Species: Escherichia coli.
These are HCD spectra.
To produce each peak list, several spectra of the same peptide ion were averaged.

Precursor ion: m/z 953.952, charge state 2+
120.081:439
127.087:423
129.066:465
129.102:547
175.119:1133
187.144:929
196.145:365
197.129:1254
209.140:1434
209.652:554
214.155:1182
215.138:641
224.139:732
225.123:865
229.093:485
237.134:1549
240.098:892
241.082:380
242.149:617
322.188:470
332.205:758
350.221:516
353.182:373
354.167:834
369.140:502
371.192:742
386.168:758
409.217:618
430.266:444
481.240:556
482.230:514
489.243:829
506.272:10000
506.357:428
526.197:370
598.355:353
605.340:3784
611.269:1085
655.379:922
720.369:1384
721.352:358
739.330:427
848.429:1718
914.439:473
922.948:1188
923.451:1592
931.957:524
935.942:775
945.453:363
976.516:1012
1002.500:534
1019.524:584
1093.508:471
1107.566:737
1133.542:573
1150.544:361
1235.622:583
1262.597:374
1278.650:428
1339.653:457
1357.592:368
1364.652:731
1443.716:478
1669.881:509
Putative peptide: QLEQE(co2)QMKQDVPSFR [99%]
Molecular formula: C80H127N23O29S | Bond coverage: 12 of 14 | Species: Escherichia coli | Order taken from the database: Q1-L2, Q4-E5
Assigned peaks:
immonium F 120.081
y(1) 175.119
internal-VP 197.129
a(2) 214.155
b(2)-H2O 224.139
b(2)-NH3 225.123
b(2) 242.149
y(2) 322.188
b(3)-H2O 353.182
b(3)-NH3 354.167
b(3) 371.192
y(3) 409.217
b(4)-H2O 481.240
b(4)-NH3 482.230
y(4)-NH3 489.243
y(4) 506.272
y(5) 605.340
y(6) 720.369
y(7) 848.429
precursor-NH3^2 945.453
y(8) 976.516
y(9) 1107.566
y(10) 1235.622